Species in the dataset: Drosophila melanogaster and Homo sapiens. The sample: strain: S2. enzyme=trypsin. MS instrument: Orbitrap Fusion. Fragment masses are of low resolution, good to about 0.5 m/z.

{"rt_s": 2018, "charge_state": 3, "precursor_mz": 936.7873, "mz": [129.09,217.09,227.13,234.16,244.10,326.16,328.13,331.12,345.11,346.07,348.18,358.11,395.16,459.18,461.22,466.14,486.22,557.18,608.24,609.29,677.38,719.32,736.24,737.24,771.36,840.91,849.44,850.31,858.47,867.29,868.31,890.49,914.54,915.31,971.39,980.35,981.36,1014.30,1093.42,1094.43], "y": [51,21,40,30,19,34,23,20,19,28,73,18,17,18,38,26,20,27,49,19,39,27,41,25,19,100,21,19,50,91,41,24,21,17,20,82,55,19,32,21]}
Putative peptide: NDKPGPNSQTTMVSEEIIMQFLNSK
P(correct): 90%
Mods: none
Formula: C119H194N32O42S2
Calculated monoisotopic mass: 2807.3470 Da
Cleavages seen: 9 of 24
Order not fixed by the main ion series: N1-K3, P4-E16, S24-K25
Assigned peaks: 867.29 -> y7, 980.35 -> y8, 348.18 -> y3, 981.36 -> y8 isotope, 129.09 -> y1-H2O, 858.47 -> b16^2+, 608.24 -> y5, 868.31 -> y7 isotope, 736.24 -> y6, 461.22 -> y4, 1093.42 -> y9, 234.16 -> y2, 719.32 -> y6-NH3, 737.24 -> y6 isotope, 1094.43 -> y9 isotope, 849.44 -> b16-H2O^2+ or y7-H2O, 217.09 -> y2-NH3, 331.12 -> y3-NH3, 971.39 -> b18^2+, 358.11 -> b3